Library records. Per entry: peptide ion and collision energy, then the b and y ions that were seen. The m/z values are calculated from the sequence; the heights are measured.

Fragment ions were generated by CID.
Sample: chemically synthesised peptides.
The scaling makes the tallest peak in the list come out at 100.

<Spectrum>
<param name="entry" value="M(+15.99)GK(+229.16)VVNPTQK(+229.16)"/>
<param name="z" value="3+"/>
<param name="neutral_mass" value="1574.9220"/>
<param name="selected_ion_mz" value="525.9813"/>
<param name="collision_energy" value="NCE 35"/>
<mz>281.665 303.195 331.199 351.721 376.276 380.733 408.742 437.755 458.277 486.281 504.334 507.811 536.805 562.322 600.834 605.382 661.390 702.435 760.459 816.478 874.502</mz>
<intensity>5 2 12 49 24 32 29 41 7 10 100 22 10 5 10 5 5 46 15 24 17</intensity>
<ion>"b3(2+)" "y3(2+)" "b4(2+)" "y4(2+)" "y1" "b5(2+)" "y5(2+)" "b6(2+)" "y6(2+)" "b7(2+)" "y2" "y7(2+)" "b8(2+)" "b3" "b9(2+)" "y3" "b4" "y4" "b5" "y5" "b6"</ion>
</Spectrum>

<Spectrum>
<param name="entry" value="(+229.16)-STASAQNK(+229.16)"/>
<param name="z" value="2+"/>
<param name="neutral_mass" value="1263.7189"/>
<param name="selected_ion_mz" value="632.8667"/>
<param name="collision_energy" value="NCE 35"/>
<mz>317.202 345.211 376.276 388.727 418.250 424.245 474.769 489.287 490.319 576.319 618.377 647.356 689.414 775.415 776.446 847.484 889.458 948.531</mz>
<intensity>49 2 60 9 43 2 1 58 57 63 80 38 58 47 100 78 51 88</intensity>
<ion>"b1" "y4(2+)" "y1" "y5(2+)" "b2" "y6(2+)" "y7(2+)" "b3" "y2" "b4" "y3" "b5" "y4" "b6" "y5" "y6" "b7" "y7"</ion>
</Spectrum>

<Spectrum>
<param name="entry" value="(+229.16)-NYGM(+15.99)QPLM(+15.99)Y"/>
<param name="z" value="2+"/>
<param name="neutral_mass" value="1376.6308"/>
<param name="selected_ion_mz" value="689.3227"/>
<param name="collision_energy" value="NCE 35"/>
<mz>329.117 344.213 507.276 539.253 564.298 667.312 711.333 814.347 839.392 871.369 1034.432 1049.529 1196.564</mz>
<intensity>13 3 3 61 2 13 10 1 100 4 4 28 1</intensity>
<ion>"y2" "b1" "b2" "y4" "b3" "y5" "b4" "y6" "b5" "y7" "y8" "b7" "b8"</ion>
</Spectrum>

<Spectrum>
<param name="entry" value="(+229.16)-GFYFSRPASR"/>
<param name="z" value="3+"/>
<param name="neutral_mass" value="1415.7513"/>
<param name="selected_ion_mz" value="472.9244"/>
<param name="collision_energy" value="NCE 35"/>
<mz>175.119 215.624 262.151 287.192 293.675 333.188 337.191 410.725 430.241 434.260 492.257 494.266 542.792 565.791 578.311 586.342 597.323 621.827 744.392 831.424</mz>
<intensity>11 7 2 2 2 6 5 2 100 24 4 34 1 5 16 2 65 57 23 7</intensity>
<ion>"y1" "y4(2+)" "y2" "b1" "y5(2+)" "y3" "y6(2+)" "y7(2+)" "y4" "b2" "y8(2+)" "b6(2+)" "b7(2+)" "y9(2+)" "b8(2+)" "y5" "b3" "b9(2+)" "b4" "b5"</ion>
</Spectrum>

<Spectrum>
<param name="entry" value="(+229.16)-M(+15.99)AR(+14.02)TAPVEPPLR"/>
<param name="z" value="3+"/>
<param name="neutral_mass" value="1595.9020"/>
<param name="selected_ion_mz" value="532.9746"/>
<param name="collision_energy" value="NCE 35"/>
<mz>175.119 241.658 288.203 306.179 309.683 355.713 360.207 377.206 385.256 395.726 404.240 439.758 444.252 448.243 482.309 490.282 493.786 558.308 575.341 606.834 611.351 618.359 655.360 710.420 711.902 719.407 790.444 807.472 878.509 979.557 986.565 1115.608</mz>
<intensity>18 4 6 2 3 3 6 15 4 10 19 10 2 19 100 60 16 75 10 14 100 5 11 24 24 62 3 18 6 4 1 6</intensity>
<ion>"y1" "y4(2+)" "y2" "y5(2+)" "b3(2+)" "y6(2+)" "b4(2+)" "b1" "y3" "b5(2+)" "y7(2+)" "y8(2+)" "b6(2+)" "b2" "y4" "y9(2+)" "b7(2+)" "b8(2+)" "y10(2+)" "b9(2+)" "y5" "b3" "b10(2+)" "y6" "b11(2+)" "b4" "b5" "y7" "y8" "y9" "b7" "b8"</ion>
</Spectrum>

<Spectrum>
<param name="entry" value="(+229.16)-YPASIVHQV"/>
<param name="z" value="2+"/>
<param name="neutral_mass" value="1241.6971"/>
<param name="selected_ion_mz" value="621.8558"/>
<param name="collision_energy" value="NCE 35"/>
<mz>246.145 383.204 393.234 482.272 499.287 561.323 563.316 595.356 648.355 761.440 850.478 860.508 997.567</mz>
<intensity>2 11 9 3 23 1 100 1 3 14 5 45 10</intensity>
<ion>"y2" "y3" "b1" "y4" "b7(2+)" "b3" "b8(2+)" "y5" "b4" "b5" "y8" "b6" "b7"</ion>
</Spectrum>